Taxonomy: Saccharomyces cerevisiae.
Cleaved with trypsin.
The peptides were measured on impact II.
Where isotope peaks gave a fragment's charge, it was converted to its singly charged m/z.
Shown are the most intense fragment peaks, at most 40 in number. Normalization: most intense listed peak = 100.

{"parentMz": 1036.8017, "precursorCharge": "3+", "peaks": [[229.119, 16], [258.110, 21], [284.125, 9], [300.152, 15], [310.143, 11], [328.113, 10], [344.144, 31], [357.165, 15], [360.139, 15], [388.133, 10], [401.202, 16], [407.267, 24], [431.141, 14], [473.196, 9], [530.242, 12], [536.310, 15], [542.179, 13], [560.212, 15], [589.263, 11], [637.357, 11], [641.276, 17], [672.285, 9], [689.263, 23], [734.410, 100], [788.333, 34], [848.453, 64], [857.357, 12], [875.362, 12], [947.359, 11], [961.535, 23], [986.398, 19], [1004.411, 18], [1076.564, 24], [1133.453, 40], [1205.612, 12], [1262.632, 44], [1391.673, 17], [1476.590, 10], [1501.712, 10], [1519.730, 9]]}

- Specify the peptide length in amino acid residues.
  The peptide is 27 residues long.

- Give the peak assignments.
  {"407.267": "y3 +FLK", "536.310": "y4 +E", "637.357": "y5 +T", "734.410": "y6 +P", "848.453": "y7 +N", "961.535": "y8 +I", "1076.564": "y9 +D", "1205.612": "y10 +E", "1262.632": "y11 +G", "1391.673": "y12 +E", "1519.730": "y13 +Q", "229.119": "b2 +VE", "401.202": "b4 +AT", "530.242": "b5 +E", "788.333": "b7 +EE", "875.362": "b8 +S", "1004.411": "b9 +E", "1133.453": "b10 +E", "1476.590": "b13 +LDD", "1501.712": "y13-H2O", "641.276": "b6-H2O", "857.357": "b8-H2O", "986.398": "b9-H2O", "258.110": "internal QE", "344.144": "internal LDD", "360.139": "internal TEE", "388.133": "internal EEE", "431.141": "internal EGED"}

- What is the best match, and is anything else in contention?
  VEATEEESEELDDIQEGEDINPTEFLK (confidence 99%)

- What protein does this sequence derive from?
  Lon protease homolog, mitochondrial (PIM1, P36775), residues 345 to 371.

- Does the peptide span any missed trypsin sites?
  Zero missed sites.

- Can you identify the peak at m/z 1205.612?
  You are looking at y10 at m/z 1205.612, which corresponds to the last 10 residues (EDINPTEFLK), charge 1+.